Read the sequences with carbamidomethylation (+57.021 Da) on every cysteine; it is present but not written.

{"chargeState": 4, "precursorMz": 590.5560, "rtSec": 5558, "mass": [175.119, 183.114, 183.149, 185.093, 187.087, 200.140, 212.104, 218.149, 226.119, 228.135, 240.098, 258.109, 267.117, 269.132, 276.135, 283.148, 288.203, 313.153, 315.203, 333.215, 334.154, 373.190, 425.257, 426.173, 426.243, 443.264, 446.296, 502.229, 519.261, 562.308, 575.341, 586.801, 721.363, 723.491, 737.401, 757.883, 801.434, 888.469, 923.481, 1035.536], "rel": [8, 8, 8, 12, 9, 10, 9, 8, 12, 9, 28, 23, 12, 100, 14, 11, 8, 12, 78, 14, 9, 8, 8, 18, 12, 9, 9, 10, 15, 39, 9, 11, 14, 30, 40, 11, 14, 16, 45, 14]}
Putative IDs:
* DKFQVNLDVQHFSPEEISVK (90%)
Modified residues: none
Mass error: +3.9 ppm
Matched intensity: 30%
Observed mass: 2358.195 Da
Residues the ladder does not order: D1-Q4, V5-L7, D8-Q10, P14-E15, S18-K20
Annotated peaks:
m/z 315.203: y3-H2O
m/z 888.469: y8
m/z 519.261: b4
m/z 801.434: y7
m/z 1035.536: y9
m/z 333.215: y3
m/z 226.119: b2-H2O
m/z 757.883: y13++
m/z 586.801: y10++
m/z 502.229: b4-NH3
m/z 446.296: y4
m/z 575.341: y5
m/z 373.190: b3-H2O

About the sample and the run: The sample derives from Bombyx mori. Recorded for this sample: material: whole animal; time: pupa, day 3 post-pupation; stage: pupa. The peptides result from digestion with trypsin. For these measurements the instrument was Orbitrap Exploris 480 and fragmentation was done by HCD.